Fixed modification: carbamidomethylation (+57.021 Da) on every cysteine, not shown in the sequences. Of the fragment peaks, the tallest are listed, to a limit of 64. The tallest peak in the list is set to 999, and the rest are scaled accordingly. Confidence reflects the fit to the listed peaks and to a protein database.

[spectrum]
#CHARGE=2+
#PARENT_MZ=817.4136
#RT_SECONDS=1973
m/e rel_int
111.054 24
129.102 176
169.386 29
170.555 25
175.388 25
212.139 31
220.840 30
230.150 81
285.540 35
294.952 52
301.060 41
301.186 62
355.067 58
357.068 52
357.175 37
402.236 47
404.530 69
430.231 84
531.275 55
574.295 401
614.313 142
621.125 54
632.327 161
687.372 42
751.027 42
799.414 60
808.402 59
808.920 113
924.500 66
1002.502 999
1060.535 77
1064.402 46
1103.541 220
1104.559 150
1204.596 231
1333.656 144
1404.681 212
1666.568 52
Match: TKAETTPSMIPSQSR - 0.99
Chemical formula: C67H116N20O25S
Protein match: CXADR-like membrane protein (CLMP, Q9H6B4)
Residues: 354-368
Interpreted peaks: 212.14: b_2-H2O; 230.15: b_2; 301.19: b_3; 402.24: a_4; 430.23: b_4; 531.28: b_5; 574.30: y_5; 614.31: b_6-H2O; 632.33: b_6; 687.37: y_6; 808.40: precursor-H2O++; 1002.50: y_9; 1060.54: b_10; 1103.54: y_10; 1204.60: y_11; 1333.66: y_12; 1404.68: y_13

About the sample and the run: The sample material stems from Homo sapiens. Tandem mass spectra were obtained by HCD.